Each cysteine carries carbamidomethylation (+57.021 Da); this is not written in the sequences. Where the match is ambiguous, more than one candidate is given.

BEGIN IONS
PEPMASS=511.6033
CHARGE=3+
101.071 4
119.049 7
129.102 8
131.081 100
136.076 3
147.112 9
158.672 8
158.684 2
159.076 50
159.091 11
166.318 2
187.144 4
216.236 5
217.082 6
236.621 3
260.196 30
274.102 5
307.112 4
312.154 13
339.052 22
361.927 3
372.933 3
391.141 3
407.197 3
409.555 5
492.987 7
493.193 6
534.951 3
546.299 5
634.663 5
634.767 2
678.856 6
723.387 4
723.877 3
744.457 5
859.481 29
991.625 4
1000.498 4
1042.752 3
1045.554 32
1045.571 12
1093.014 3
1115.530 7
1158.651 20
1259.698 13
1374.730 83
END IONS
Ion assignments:
147.11,y1 +K
260.20,y2 +L
744.46,y6
859.48,y7 +D
1045.57,y8 +W
1158.65,y9 +L
1259.70,y10 +T
1374.73,y11 +D
723.39,y12²⁺ +A
159.08,b2 +SA
274.10,b3 +D
129.10,y1-H2O
678.86,y11-H2O²⁺
131.08,a2
217.08,int(DT)
101.07,immonium Q
159.09,immonium W
Putative IDs:
- SADTLWDIQKDLK (confident)
Modifications: none | Molecular formula: C68H109N17O23 | Calculated monoisotopic mass: 1531.7882 Da | Precursor error: -0.1 ppm | Share of listed intensity explained: 69% | Bonds covered: 9 of 12 | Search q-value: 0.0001 | Taxon: Homo sapiens | Measured neutral mass: 1531.788 Da

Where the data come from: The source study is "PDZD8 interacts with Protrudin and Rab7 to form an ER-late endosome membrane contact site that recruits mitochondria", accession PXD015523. The sample was taken from Homo sapiens. Conditions of this sample: strain: HCT116; material: cells; treatment: DSP crosslinking; extract: immunoprecipitation, on-bead tryptic digest. Digestion enzyme: trypsin. Analysis was carried out on Q Exactive Plus. Processing: isotope clusters collapsed and converted to charge 1; other peaks left as measured.